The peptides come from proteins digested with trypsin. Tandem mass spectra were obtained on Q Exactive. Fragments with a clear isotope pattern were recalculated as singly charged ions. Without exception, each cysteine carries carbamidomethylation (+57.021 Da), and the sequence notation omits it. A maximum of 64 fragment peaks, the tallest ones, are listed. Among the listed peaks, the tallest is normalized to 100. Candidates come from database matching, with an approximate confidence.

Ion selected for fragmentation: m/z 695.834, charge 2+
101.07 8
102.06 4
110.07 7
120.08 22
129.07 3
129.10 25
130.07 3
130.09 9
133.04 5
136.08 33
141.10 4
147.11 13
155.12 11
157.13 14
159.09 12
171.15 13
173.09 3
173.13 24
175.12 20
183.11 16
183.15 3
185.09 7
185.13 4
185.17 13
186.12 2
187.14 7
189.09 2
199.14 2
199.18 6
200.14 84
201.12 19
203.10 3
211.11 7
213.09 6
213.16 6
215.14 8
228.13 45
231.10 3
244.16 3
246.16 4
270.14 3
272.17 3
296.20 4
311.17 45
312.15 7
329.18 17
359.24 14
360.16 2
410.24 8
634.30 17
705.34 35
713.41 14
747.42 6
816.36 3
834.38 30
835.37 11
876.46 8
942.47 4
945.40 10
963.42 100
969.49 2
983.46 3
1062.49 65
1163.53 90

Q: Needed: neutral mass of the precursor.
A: By the relation M = (m/z − 1.00728) × 2, M is 1389.653 Da.

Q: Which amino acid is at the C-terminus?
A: R (arginine).

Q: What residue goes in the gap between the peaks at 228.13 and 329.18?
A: gap=101.05; residue=threonine (T); residue mass=101.05

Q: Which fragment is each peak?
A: 963.42: y8, 1163.53: y10, 200.14: a2, 1062.49: y9, 311.17: b3-H2O, 228.13: b2, 705.34: y6, 834.38: y7, 173.13: int. TV-CO, 175.12: y1, 201.12: int. TV, 634.30: y5, 329.18: b3, 183.11: int. TV-H2O, 157.13: int. LA-CO, 359.24: y3, 945.40: y8-H2O, 410.24: b4-H2O, 215.14: int. LT, 211.11: b2-NH3, 312.15: b3-NH3, 187.14: int. LT-CO, 133.04: imm. C(cam), 102.06: imm. E, 246.16: y2, 185.13: int. LA, 816.36: y7-H2O

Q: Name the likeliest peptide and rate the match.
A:
#1 NLTVEEACDLAR (secure, 99%)

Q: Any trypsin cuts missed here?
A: No site was missed.

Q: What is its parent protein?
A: Proteasome subunit beta (Tb10.70.0790, Q38AZ8), residues 252 to 263.

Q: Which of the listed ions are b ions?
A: b2 and b3.